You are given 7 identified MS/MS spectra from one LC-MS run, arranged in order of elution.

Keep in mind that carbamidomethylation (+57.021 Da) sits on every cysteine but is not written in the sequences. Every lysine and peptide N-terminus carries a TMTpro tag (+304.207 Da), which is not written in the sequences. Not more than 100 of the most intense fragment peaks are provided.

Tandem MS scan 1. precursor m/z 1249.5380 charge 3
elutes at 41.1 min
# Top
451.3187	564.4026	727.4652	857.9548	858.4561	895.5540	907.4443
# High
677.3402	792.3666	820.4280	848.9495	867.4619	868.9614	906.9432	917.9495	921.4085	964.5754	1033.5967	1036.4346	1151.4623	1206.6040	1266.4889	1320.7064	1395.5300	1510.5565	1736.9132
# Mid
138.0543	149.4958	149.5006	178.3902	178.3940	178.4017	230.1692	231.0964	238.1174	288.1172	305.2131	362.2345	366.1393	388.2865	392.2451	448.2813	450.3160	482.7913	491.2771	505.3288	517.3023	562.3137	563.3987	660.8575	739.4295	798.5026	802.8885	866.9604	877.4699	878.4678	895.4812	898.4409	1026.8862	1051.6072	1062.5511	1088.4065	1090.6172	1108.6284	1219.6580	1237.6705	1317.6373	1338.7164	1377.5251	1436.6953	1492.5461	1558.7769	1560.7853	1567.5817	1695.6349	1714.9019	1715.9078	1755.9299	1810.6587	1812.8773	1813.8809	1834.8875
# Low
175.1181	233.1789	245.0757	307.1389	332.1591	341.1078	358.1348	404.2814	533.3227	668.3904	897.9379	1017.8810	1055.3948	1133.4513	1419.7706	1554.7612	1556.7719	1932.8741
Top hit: GEADDEDDDEDGQDNQGTVTEGSS(+79.97)PAYLK at M+1
Conf.: 0.99
Elemental formula: C137[13C]14H232N35[15N]4O69P
Monoisotopic mass: 3744.5933 Da
Fragment annotation: 231.0964 is int(TE), 245.0757 is int(DE), 288.1172 is int(TEG), 305.2131 is intact tag, 332.1591 is int(PAY), 358.1348 is int(QDN), 362.2345 is b1, 448.2813 is y5^2, 451.3187 is y1, 482.7913 is y6-H3PO4^2, 491.2771 is b2, 562.3137 is b3, 564.4026 is y2, 677.3402 is b4, 727.4652 is y3, 792.3666 is b5, 798.5026 is y4, 895.5540 is y5, 921.4085 is b6, 964.5754 is y6-H3PO4, 1036.4346 is b7, 1051.6072 is y7-H3PO4, 1062.5511 is y6, 1108.6284 is y8-H3PO4, 1133.4513 is b8-H2O, 1151.4623 is b8, 1206.6040 is y8, 1237.6705 is y9-H3PO4, 1266.4889 is b9, 1317.6373 is y9-H2O, 1338.7164 is y10-H3PO4, 1377.5251 is b10-H2O, 1395.5300 is b10, 1436.6953 is y10, 1492.5461 is b11-H2O, 1510.5565 is b11, 1567.5817 is b12, 1695.6349 is b13, 1810.6587 is b14

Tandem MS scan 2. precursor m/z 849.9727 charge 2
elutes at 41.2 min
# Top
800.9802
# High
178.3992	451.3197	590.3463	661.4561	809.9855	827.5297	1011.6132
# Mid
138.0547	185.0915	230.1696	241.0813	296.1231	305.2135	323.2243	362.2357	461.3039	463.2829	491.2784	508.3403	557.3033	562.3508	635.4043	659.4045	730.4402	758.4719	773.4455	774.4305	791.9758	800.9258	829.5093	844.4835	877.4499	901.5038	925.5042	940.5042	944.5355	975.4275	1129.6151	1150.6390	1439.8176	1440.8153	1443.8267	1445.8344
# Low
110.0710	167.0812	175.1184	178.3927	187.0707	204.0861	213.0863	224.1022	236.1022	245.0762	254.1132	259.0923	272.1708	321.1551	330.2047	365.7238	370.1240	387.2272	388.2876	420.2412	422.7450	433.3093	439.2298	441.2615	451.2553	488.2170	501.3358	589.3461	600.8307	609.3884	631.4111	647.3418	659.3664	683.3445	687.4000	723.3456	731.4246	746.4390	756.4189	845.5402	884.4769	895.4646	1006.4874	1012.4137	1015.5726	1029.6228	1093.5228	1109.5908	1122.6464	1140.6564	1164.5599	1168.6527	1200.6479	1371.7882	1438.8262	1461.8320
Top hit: GVEPSPS(+79.97)PIK
Conf.: 0.99
Elemental formula: C61[13C]14H126N13[15N]4O24P
Monoisotopic mass: 1697.9250 Da
Fragment annotation: 167.0812 is int(PS-H2O), 185.0915 is int(PS), 305.2135 is intact tag, 362.2357 is b1, 433.3093 is a2, 451.3197 is y1, 461.3039 is b2, 562.3508 is a3, 590.3463 is b3, 659.4045 is a4, 661.4561 is y3, 687.4000 is b4, 746.4390 is a5, 756.4189 is b5-H2O, 774.4305 is b5, 800.9802 is precursor-H3PO4^2, 827.5297 is y5-H3PO4, 925.5042 is y5, 940.5042 is b7-H3PO4, 1011.6132 is y7-H3PO4, 1109.5908 is y7, 1140.6564 is y8-H3PO4, 1150.6390 is b9-H3PO4

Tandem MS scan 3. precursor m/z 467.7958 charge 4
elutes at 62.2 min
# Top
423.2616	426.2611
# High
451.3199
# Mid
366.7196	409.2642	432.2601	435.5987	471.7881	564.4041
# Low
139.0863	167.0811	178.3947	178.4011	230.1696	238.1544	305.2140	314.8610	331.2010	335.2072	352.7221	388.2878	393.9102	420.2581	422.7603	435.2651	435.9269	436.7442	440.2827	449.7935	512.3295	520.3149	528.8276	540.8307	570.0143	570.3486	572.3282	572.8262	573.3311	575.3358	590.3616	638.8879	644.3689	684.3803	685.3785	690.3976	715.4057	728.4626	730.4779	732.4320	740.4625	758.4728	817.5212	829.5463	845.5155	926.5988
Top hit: REAALPPVS(-18.01)PLK
Conf.: 0.85
Elemental formula: C74[13C]14H148N18[15N]4O21
Monoisotopic mass: 1867.1540 Da
Fragment annotation: 139.0863 is int(S(-18.01)P-CO), 167.0811 is int(S(-18.01)P), 305.2140 is intact tag, 331.2010 is b3^2, 366.7196 is b4^2, 423.2616 is b5^2, 451.3199 is y1, 471.7881 is b6^2, 512.3295 is y7^2, 520.3149 is b7^2, 564.4041 is y2, 573.3311 is b2-NH3, 590.3616 is b2, 644.3689 is b3-NH3, 715.4057 is b4-NH3, 730.4779 is y4, 732.4320 is b4, 817.5212 is a5, 829.5463 is y5, 845.5155 is b5, 926.5988 is y6

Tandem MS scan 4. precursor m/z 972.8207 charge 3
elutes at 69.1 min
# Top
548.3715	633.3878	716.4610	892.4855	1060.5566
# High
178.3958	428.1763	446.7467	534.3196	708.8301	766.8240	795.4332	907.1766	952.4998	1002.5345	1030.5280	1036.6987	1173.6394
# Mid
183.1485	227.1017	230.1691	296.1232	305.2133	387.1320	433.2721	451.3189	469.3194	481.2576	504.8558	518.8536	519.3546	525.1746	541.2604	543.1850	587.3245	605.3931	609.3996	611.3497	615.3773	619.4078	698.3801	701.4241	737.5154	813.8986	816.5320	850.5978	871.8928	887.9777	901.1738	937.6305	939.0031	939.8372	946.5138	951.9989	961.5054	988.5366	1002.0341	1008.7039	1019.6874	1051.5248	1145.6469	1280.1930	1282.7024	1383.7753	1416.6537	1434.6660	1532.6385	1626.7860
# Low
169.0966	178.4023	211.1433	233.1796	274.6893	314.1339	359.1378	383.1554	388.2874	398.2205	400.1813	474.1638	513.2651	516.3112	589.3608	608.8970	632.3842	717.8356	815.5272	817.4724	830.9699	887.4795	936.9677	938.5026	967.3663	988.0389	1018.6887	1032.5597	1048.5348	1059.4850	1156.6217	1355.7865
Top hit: QTVPSENIPLPECSS(+79.97)PPSCK at M+1
Conf.: 0.90
Elemental formula: C109[13C]14H202N27[15N]4O43PS2
Monoisotopic mass: 2914.4103 Da
Fragment annotation: 183.1485 is int(IP-CO), 211.1433 is int(IP), 227.1017 is int(PE), 296.1232 is int(PSE-H2O), 305.2133 is intact tag, 314.1339 is int(PSE), 387.1320 is int(PEC), 398.2205 is y4^2, 428.1763 is int(PSEN), 433.2721 is b1, 446.7467 is y5^2, 451.3189 is y1, 474.1638 is int(PECS), 481.2576 is y6-H3PO4^2, 516.3112 is b2-H2O, 534.3196 is b2, 541.2604 is int(PSENI), 605.3931 is a3, 611.3497 is y2, 615.3773 is b3-H2O, 633.3878 is b3, 698.3801 is y3, 717.8356 is y10-H3PO4^2, 766.8240 is y10^2, 795.4332 is y4, 817.4724 is b5, 871.8928 is y12^2, 892.4855 is y5, 946.5138 is b6, 961.5054 is y6-H3PO4, 1032.5597 is a7, 1048.5348 is y7-H3PO4, 1059.4850 is y6, 1060.5566 is b7, 1145.6469 is a8, 1156.6217 is b8-NH3, 1173.6394 is b8, 1355.7865 is a10, 1383.7753 is b10, 1434.6660 is y10-H3PO4, 1532.6385 is y10

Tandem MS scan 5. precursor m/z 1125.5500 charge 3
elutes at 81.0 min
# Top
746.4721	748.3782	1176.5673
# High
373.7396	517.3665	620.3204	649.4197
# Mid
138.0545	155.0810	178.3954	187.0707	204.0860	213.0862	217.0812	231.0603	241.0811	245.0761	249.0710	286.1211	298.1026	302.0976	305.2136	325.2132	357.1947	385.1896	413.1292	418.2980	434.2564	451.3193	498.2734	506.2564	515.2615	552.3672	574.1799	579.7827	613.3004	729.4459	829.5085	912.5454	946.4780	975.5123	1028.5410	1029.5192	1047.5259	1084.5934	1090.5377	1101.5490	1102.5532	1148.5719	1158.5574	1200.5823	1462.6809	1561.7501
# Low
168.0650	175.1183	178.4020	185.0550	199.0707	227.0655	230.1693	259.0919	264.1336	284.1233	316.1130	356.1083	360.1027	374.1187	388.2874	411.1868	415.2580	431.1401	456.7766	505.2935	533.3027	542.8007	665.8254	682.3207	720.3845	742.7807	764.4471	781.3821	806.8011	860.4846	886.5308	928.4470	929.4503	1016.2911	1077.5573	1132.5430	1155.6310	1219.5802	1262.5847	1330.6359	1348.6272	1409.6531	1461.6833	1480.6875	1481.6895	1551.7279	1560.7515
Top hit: EADQPTTEPGMVLDSVEAGDTT(+79.97)PPTK
Conf.: 0.95
Elemental formula: C128[13C]14H231N30[15N]4O55PS
Monoisotopic mass: 3373.6133 Da
Fragment annotation: 155.0810 is int(PG), 187.0707 is int(AD), 199.0707 is int(DT-H2O), 217.0812 is int(DT), 284.1233 is int(EPG), 286.1211 is int(PGM), 305.2136 is intact tag, 325.2132 is y3^2, 373.7396 is y4^2, 385.1896 is int(PGMV), 415.2580 is y5-H3PO4^2, 434.2564 is b1, 451.3193 is y1, 498.2734 is int(PGMVL), 505.2935 is b2, 506.2564 is y6-NH3^2, 552.3672 is y2, 613.3004 is int(PGMVLD), 620.3204 is b3, 649.4197 is y3, 720.3845 is a4, 729.4459 is y4-NH3, 746.4721 is y4, 748.3782 is b4, 829.5085 is y5-H3PO4, 929.4503 is b6-NH3, 946.4780 is b6, 1028.5410 is y6, 1029.5192 is b7-H2O, 1047.5259 is b7, 1148.5719 is a8, 1158.5574 is b8-H2O, 1176.5673 is b8, 1200.5823 is y8, 1330.6359 is b10, 1461.6833 is b11, 1462.6809 is y25-NH3^2, 1560.7515 is b12, 1561.7501 is b12 iso1

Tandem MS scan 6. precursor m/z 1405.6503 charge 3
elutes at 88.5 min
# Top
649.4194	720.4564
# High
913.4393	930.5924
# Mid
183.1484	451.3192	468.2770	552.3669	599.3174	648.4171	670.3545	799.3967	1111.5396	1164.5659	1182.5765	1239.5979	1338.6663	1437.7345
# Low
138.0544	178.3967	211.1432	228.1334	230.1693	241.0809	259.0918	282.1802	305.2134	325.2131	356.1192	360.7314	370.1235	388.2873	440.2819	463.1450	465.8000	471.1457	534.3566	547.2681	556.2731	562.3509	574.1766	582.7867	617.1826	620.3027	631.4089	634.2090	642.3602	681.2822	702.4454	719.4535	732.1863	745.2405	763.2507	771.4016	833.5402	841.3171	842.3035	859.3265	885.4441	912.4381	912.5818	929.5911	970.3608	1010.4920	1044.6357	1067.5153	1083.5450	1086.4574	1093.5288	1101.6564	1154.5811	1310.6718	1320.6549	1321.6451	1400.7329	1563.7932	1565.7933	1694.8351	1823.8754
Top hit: YMAENPTAGVVQEEEEDNLEYDS(+79.97)DGNPIAPTK at M+1
Conf.: 0.99
Elemental formula: C165[13C]14H276N39[15N]4O69PS
Monoisotopic mass: 4212.9219 Da
Fragment annotation: 183.1484 is int(PI-CO), 211.1432 is int(PI), 228.1334 is int(VQ), 241.0809 is int(EE-H2O), 259.0918 is int(EE), 282.1802 is int(PIA), 305.2134 is intact tag, 325.2131 is y3^2, 360.7314 is y4^2, 440.2819 is a1, 451.3192 is y1, 465.8000 is y6^2, 468.2770 is b1, 534.3566 is y2-H2O, 552.3669 is y2, 599.3174 is b2, 631.4089 is y3-H2O, 642.3602 is a3, 649.4194 is y3, 670.3545 is b3, 702.4454 is y4-H2O, 720.4564 is y4, 771.4016 is a4, 799.3967 is b4, 833.5402 is y5, 885.4441 is a5, 912.5818 is y6-H2O, 913.4393 is b5, 930.5924 is y6, 1010.4920 is b6, 1044.6357 is y7, 1083.5450 is a7, 1093.5288 is b7-H2O, 1101.6564 is y8, 1111.5396 is b7, 1154.5811 is a8, 1164.5659 is b8-H2O, 1182.5765 is b8, 1239.5979 is b9, 1310.6718 is a10, 1320.6549 is b10-H2O, 1321.6451 is b10-NH3, 1338.6663 is b10, 1400.7329 is y11-H3PO4, 1437.7345 is b11, 1563.7932 is y12-H3PO4, 1565.7933 is b12, 1694.8351 is b13, 1823.8754 is b14

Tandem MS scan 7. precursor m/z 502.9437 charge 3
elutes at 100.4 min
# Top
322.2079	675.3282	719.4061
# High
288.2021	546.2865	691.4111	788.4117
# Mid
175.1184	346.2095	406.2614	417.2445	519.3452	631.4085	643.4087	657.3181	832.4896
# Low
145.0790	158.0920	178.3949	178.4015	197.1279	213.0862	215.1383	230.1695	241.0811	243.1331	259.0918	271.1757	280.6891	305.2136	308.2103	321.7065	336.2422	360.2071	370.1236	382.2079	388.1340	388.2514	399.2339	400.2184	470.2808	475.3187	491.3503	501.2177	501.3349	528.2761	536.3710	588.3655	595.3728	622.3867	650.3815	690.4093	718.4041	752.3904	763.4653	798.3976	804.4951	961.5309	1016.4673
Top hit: TLS(-18.01)MIEEEIR
Conf.: 0.90
Elemental formula: C59[13C]7H112N14[15N]2O21S
Monoisotopic mass: 1505.8084 Da
Fragment annotation: 158.0920 is y1-NH3, 175.1184 is y1, 215.1383 is int(IE-CO), 241.0811 is int(EE-H2O), 243.1331 is int(IE), 259.0918 is int(EE), 271.1757 is y2-NH3, 288.2021 is y2, 305.2136 is intact tag, 370.1236 is int(EEE-H2O), 388.1340 is int(EEE), 399.2339 is y3-H2O, 400.2184 is y3-NH3, 406.2614 is b1, 417.2445 is y3, 491.3503 is a2, 501.2177 is int(IEEE), 501.3349 is b2-H2O, 519.3452 is b2, 528.2761 is y4-H2O, 546.2865 is y4, 588.3655 is b3, 657.3181 is y5-H2O, 675.3282 is y5, 691.4111 is a4, 719.4061 is b4, 788.4117 is y6, 804.4951 is a5, 832.4896 is b5, 961.5309 is b6

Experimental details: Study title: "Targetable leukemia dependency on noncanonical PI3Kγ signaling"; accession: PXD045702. Species sampled: Homo sapiens. Digestion of the proteins employed trypsin. Instrument: Orbitrap Fusion Lumos (fragmentation by HCD).